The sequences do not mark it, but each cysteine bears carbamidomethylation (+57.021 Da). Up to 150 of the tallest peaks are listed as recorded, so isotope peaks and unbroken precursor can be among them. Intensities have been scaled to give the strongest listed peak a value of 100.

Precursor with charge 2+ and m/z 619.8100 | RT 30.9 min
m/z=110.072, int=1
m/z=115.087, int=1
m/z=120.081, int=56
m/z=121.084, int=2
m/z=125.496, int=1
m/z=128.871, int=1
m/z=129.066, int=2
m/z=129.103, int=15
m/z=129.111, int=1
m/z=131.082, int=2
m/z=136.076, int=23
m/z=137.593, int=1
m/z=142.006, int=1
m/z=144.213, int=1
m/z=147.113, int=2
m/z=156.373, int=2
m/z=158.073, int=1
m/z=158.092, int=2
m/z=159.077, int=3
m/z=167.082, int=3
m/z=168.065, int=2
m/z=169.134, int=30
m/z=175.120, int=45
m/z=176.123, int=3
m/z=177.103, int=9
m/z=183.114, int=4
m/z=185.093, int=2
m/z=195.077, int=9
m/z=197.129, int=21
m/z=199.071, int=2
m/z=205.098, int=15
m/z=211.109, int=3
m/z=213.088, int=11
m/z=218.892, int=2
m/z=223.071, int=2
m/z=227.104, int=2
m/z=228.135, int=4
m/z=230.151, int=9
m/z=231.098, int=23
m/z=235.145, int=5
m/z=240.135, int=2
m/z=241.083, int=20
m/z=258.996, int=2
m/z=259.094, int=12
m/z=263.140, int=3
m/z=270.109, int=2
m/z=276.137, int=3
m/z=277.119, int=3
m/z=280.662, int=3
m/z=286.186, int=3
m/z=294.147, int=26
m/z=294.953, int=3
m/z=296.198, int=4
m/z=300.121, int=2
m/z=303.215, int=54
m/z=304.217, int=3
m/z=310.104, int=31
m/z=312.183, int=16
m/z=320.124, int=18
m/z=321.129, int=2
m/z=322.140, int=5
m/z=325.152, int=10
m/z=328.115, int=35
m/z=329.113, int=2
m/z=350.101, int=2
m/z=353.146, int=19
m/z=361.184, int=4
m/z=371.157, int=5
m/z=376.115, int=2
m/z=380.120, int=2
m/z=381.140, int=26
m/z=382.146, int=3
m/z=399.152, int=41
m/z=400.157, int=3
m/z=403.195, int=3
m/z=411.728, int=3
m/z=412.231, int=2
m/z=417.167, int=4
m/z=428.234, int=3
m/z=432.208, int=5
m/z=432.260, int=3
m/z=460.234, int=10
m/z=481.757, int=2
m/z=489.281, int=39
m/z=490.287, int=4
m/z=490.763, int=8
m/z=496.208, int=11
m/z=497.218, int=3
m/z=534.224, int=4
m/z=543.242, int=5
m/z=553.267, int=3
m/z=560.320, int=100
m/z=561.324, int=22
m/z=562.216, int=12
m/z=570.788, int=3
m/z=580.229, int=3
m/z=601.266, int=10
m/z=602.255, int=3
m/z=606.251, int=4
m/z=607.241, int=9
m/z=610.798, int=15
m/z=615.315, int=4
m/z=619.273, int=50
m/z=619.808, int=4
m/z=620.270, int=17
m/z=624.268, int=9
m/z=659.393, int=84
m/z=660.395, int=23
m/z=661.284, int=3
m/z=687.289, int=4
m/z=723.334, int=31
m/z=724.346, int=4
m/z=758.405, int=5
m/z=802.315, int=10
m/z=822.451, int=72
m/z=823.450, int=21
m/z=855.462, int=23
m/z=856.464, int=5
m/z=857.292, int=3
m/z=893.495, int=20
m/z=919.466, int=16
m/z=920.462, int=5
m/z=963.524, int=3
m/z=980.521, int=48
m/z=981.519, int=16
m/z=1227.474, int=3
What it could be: {"EESAYVAGEKR": "90%"}
Precursor error: +9.3 ppm; Cleavages seen: 9 of 10; Observed mass: 1237.605 Da; Order not shown by the fragments: none
Explained peaks: 175.120 y(1) | 303.215 y(2) | 432.260 y(3) | 489.281 y(4) | 560.320 y(5) | 280.662 y(5)++ | 659.393 y(6) | 822.451 y(7) | 411.728 y(7)++ | 893.495 y(8) | 980.521 y(9) | 490.763 y(9)++ | 259.094 b(2) | 417.167 b(4) | 580.229 b(5) | 158.092 y(1)-NH3 | 286.186 y(2)-NH3 | 481.757 y(9)-H2O++ | 241.083 b(2)-H2O | 328.115 b(3)-H2O | 399.152 b(4)-H2O | 562.216 b(5)-H2O | 661.284 b(6)-H2O | 231.098 a(2) | 610.798 precursor-H2O++ | 619.808 precursor++ | 129.066 internal-AG | 131.082 internal-SA-CO | 159.077 internal-SA | 228.135 internal-VAG | 235.145 internal-YV-CO | 263.140 internal-YV | 322.140 internal-SAY | 136.076 imm(Y) | 176.123 y(1) isotope | 304.217 y(2) isotope | 400.157 b(4)-H2O isotope | 412.231 y(7)++ isotope | 490.287 y(4) isotope | 561.324 y(5) isotope | 660.395 y(6) isotope | 823.450 y(7) isotope | 981.519 y(9) isotope

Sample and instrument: Origin (species): Homo sapiens. Fragmented using HCD.